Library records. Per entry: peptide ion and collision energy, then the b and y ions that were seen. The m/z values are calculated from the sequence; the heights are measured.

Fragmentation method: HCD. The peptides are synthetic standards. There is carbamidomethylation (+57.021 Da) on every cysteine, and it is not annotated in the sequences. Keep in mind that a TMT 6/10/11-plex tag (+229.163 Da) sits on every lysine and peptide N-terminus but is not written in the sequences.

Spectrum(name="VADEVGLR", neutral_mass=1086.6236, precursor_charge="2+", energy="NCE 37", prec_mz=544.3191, mz_array=[175.119, 288.203, 329.239, 345.224, 400.276, 444.293, 515.303, 573.336, 644.345, 688.362, 743.414, 759.400, 800.435, 913.519], intensity_array=[100.0, 5.0, 33.0, 9.0, 13.0, 56.0, 89.0, 80.0, 73.0, 9.0, 20.0, 33.0, 54.0, 16.0], ann=["y1", "y2", "b1", "y3", "b2", "y4", "b3", "y5", "b4", "y6", "b5", "y7", "b6", "b7"])

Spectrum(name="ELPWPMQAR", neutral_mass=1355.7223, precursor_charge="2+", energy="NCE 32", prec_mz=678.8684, mz_array=[175.119, 359.213, 472.297, 569.350, 602.308, 755.429, 788.387, 885.440, 983.522, 998.524, 1111.581, 1182.618], intensity_array=[25.0, 70.0, 70.0, 10.0, 25.0, 50.0, 5.0, 100.0, 10.0, 40.0, 10.0, 10.0], ann=["y1", "b1", "b2", "b3", "y5", "b4", "y6", "y7", "b6", "y8", "b7", "b8"])

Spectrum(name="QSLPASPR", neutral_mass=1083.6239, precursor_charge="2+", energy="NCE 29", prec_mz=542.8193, mz_array=[175.119, 272.172, 358.229, 359.204, 445.261, 527.294, 558.345, 640.378, 726.435, 727.410, 813.467, 910.520], intensity_array=[24.0, 20.0, 56.0, 4.0, 23.0, 63.0, 91.0, 15.0, 38.0, 76.0, 100.0, 7.0], ann=["y1", "y2", "b1", "y3", "b2", "y5", "b3", "y6", "b5", "y7", "b6", "b7"])

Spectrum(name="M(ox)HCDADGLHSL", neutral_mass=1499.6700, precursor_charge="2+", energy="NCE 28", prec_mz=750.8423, mz_array=[110.071, 356.193, 377.206, 469.277, 516.707, 526.298, 573.250, 641.779, 685.295, 712.362, 789.322, 860.359, 975.386, 1032.408, 1124.479, 1145.492], intensity_array=[42.0, 54.0, 5.0, 3.0, 18.0, 28.0, 15.0, 100.0, 58.0, 11.0, 13.0, 5.0, 25.0, 8.0, 3.0, 53.0], ann=["immonium H", "y3", "b1", "y4", "b7++", "y5", "b8++", "b9++", "b10++", "y7", "b4", "b5", "b6", "b7", "y10", "b8"])

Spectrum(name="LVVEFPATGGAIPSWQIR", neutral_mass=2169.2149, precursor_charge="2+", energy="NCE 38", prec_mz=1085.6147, mz_array=[175.119, 288.203, 343.254, 416.262, 442.323, 541.391, 602.341, 670.434, 689.373, 786.426, 817.502, 899.510, 914.555, 970.547, 985.592, 1027.568, 1084.590, 1086.640, 1185.637, 1200.683, 1256.675, 1271.720, 1353.727, 1384.804, 1500.796, 1629.838, 1728.907, 1827.975], intensity_array=[19.0, 4.0, 100.0, 4.0, 97.0, 45.0, 3.0, 79.0, 1.0, 20.0, 25.0, 3.0, 1.0, 2.0, 3.0, 2.0, 6.0, 2.0, 4.0, 2.0, 3.0, 4.0, 33.0, 3.0, 9.0, 5.0, 4.0, 1.0], ann=["y1", "y2", "b1", "y3", "b2", "b3", "y4", "b4", "y5", "y6", "b5", "y7", "b6", "y8", "b7", "y9", "y10", "b8", "y11", "b10", "y12", "b11", "y13", "b12", "y14", "y15", "y16", "y17"])

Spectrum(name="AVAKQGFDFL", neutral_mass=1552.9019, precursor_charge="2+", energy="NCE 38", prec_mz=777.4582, mz_array=[279.170, 301.207, 400.276, 471.313, 478.818, 507.329, 580.863, 638.377, 711.911, 828.571, 1083.604, 1154.641, 1253.709], intensity_array=[2.0, 19.0, 14.0, 9.0, 11.0, 9.0, 9.0, 100.0, 9.0, 2.0, 4.0, 5.0, 4.0], ann=["y2", "b1", "b2", "b3", "b5++", "b6++", "b7++", "b8++", "b9++", "b4", "y7", "y8", "y9"])

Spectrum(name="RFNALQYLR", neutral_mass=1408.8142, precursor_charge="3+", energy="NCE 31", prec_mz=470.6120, mz_array=[175.119, 193.639, 288.203, 324.195, 346.708, 359.714, 416.256, 451.266, 480.285, 561.817, 579.325, 618.359, 647.383, 692.409, 718.420, 763.446, 831.504, 877.489, 959.562, 1024.557, 1122.626], intensity_array=[45.0, 5.0, 7.0, 11.0, 1.0, 11.0, 19.0, 29.0, 100.0, 69.0, 55.0, 20.0, 1.0, 22.0, 3.0, 7.0, 3.0, 3.0, 13.0, 4.0, 4.0], ann=["y1", "b1++", "y2", "b3++", "y5++", "b4++", "b5++", "y3", "b6++", "b7++", "y4", "b8++", "b3", "y5", "b4", "y6", "b5", "y7", "b6", "y8", "b7"])